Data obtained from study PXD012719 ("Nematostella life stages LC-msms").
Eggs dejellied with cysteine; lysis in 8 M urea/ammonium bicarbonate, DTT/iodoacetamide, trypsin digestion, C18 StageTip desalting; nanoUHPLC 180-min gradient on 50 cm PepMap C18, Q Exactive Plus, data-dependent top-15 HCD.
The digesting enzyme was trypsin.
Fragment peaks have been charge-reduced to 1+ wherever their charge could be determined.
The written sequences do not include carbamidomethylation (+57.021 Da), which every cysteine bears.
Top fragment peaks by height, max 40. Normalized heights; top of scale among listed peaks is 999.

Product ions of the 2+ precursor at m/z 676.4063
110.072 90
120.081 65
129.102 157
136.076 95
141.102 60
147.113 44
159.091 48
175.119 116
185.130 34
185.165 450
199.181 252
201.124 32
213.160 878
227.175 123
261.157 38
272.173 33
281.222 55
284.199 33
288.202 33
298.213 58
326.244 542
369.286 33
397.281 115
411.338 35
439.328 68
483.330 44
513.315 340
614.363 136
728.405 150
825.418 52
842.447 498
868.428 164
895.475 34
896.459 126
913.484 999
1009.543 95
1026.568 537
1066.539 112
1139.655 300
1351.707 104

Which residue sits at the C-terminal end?
That is arginine (R).

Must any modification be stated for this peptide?
No, there is none to report.

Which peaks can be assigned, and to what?
y1 at 175.119, y2 at 288.202, y4 at 513.315, y5 at 614.363, y6 at 728.405, y7 at 842.447, y8 at 913.484, y9 at 1026.568, y10 at 1139.655, b2 at 213.160, b3 at 326.244, b4 at 439.328, y7-NH3 at 825.418, y8-H2O at 895.475, y8-NH3 at 896.459, y9-NH3 at 1009.543, a2 at 185.165, int. IA at 185.130, int. II-CO at 199.181, int. II at 227.175, int. IIA at 298.213, int. VIIA at 397.281

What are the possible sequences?
LVIIANNTPQLR (prob. 0.99)

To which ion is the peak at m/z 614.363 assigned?
m/z 614.363 = y5; the last 5 residues (TPQLR), charge 1+.

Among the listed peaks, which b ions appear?
b2, b3 and b4.

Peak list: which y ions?
y1, y2, y4, y5, y6, y7, y8, y9 and y10.